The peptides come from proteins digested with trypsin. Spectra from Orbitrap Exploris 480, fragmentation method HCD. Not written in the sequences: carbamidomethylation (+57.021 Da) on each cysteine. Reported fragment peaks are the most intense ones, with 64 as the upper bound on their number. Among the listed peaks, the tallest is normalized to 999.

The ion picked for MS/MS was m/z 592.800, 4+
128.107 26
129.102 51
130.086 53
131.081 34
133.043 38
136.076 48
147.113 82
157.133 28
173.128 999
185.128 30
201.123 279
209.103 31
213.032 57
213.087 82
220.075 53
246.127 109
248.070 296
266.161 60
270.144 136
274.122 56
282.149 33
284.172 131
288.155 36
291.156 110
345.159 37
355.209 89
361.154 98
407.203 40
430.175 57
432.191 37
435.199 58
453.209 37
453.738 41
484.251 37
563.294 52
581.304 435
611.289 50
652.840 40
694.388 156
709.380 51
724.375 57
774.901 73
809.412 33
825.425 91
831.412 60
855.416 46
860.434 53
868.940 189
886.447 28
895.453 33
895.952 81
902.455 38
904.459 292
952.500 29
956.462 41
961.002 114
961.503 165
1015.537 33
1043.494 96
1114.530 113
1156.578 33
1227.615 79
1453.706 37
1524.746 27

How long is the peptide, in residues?
21 residues long.

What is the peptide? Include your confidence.
1. SLSCLASTMIRQNPDLPEAHK [near certain]

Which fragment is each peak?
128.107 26 n/a
129.102 51 y1-H2O
130.086 53 y1-NH3
131.081 34 n/a
133.043 38 imm. C(cam)
136.076 48 n/a
147.113 82 y1
157.133 28 internal-LA-CO
173.128 999 a2
185.128 30 internal-LA
201.123 279 b2
209.103 31 internal-AH
213.032 57 n/a
213.087 82 internal-PD
220.075 53 internal-SC-CO
246.127 109 internal-CL-CO
248.070 296 internal-SC
266.161 60 y2-H2O
270.144 136 b3-H2O
274.122 56 internal-CL
282.149 33 y5-H2O++
284.172 131 y2
288.155 36 b3
291.156 110 y5++
345.159 37 internal-CLA
355.209 89 y3
361.154 98 internal-LSC
407.203 40 n/a
430.175 57 b4-H2O
432.191 37 internal-SCLA
435.199 58 internal-PEAH
453.209 37 n/a
453.738 41 y8++
484.251 37 y4
563.294 52 y5-H2O
581.304 435 y5
611.289 50 n/a
652.840 40 y11++
694.388 156 y6
709.380 51 y12++
724.375 57 n/a
774.901 73 y13++
809.412 33 y7
825.425 91 y14++
831.412 60 n/a
855.416 46 n/a
860.434 53 y15-NH3++
868.940 189 y15++
886.447 28 n/a
895.453 33 y16-H2O++
895.952 81 y16-NH3++
902.455 38 n/a
904.459 292 y16++
952.500 29 n/a
956.462 41 n/a
961.002 114 y17++
961.503 165 y17++ isotope
1015.537 33 n/a
1043.494 96 n/a
1114.530 113 n/a
1156.578 33 n/a
1227.615 79 n/a
1453.706 37 n/a
1524.746 27 n/a

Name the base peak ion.
The ion observed at m/z 173.128 is a2. It represents the first 2 residues (SL), charge 1+, minus CO.

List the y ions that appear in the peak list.
y1, y2, y3, y4, y5, y6, y7, y8, y11, y12, y13, y14, y15, y16 and y17.